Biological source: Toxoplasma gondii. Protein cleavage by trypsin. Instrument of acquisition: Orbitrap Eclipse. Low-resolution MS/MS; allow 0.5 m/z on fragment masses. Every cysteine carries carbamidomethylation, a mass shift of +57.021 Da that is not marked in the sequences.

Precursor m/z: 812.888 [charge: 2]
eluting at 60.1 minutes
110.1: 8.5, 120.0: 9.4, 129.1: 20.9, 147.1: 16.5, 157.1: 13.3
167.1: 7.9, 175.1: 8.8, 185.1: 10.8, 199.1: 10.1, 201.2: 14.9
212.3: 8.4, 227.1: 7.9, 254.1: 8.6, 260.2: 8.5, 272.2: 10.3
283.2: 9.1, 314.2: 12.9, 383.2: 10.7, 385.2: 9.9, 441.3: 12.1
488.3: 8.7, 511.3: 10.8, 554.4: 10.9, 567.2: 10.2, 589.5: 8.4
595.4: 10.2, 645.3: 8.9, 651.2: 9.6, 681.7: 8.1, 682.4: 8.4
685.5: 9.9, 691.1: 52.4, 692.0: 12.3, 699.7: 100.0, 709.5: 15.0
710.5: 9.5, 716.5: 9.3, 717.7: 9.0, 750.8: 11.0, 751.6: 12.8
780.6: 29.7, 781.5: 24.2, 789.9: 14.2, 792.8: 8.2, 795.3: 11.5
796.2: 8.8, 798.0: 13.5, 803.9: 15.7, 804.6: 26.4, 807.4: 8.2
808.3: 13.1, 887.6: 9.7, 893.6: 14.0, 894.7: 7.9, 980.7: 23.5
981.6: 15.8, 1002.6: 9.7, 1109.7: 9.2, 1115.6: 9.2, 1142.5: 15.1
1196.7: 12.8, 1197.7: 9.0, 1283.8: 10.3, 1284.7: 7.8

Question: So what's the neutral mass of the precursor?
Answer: 1623.761 Da = 2 × (m/z − 1.00728).

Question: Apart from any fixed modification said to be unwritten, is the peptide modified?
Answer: No.

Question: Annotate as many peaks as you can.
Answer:
120.0 immonium F
129.1 y1-H2O
147.1 y1
227.1 b2-H2O
260.2 y2
314.2 a3
488.3 a5
595.4 y5
645.3 b6
691.1 y13^2+
709.5 y6
780.6 y7
803.9 prec-H2O^2+
893.6 y8
894.7 y8 isotope
980.7 y9
981.6 y9 isotope
1109.7 y10
1196.7 y11
1197.7 y11 isotope
1283.8 y12
1284.7 y12 isotope

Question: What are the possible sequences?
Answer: EDPSSESIANSTFLK
Assignment confidence: 99%

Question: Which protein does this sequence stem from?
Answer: Methyltransferase (TGME49_272210, S8F4X6), residues 426 to 440.

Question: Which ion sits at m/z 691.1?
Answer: Ion: y13^2+. m/z: 691.1. Corresponds to the last 13 residues (PSSESIANSTFLK), charge 2+.

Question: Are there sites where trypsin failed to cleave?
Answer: Zero missed sites.